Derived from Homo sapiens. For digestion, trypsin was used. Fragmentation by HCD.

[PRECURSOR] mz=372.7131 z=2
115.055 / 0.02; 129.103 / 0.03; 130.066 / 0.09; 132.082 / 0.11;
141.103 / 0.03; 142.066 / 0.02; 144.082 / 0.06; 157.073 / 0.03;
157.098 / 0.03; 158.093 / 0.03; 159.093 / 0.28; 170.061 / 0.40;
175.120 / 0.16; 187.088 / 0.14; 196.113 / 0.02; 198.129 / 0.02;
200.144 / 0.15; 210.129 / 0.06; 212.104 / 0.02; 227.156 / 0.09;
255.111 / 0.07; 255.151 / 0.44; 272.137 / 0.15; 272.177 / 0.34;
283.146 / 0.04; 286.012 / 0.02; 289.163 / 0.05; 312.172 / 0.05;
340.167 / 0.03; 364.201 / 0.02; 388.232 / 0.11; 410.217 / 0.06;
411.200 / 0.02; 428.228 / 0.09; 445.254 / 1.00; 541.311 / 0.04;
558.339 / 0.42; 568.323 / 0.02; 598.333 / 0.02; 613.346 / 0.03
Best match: WIGVNR (confident, 99%)
Elemental formula: C34H53N11O8 | Monoisotopic mass: 743.4079 Da | Explained intensity: 57% | Bonds covered: 5 of 5 | From protein: Aminopeptidase O (AOPEP, Q8N6M6) | Position in protein: 684-689 | Protein's organism: Homo sapiens | Neutral mass: 743.412 Da
Peaks accounted for:
- 129.103: int. GV-CO
- 157.098: int. GV
- 158.093: y1-NH3
- 159.093: immonium W
- 175.120: y1
- 272.137: y2-NH3
- 272.177: a2
- 289.163: y2
- 364.201: precursor-NH3^2
- 388.232: y3
- 428.228: y4-NH3
- 445.254: y4
- 541.311: y5-NH3
- 558.339: y5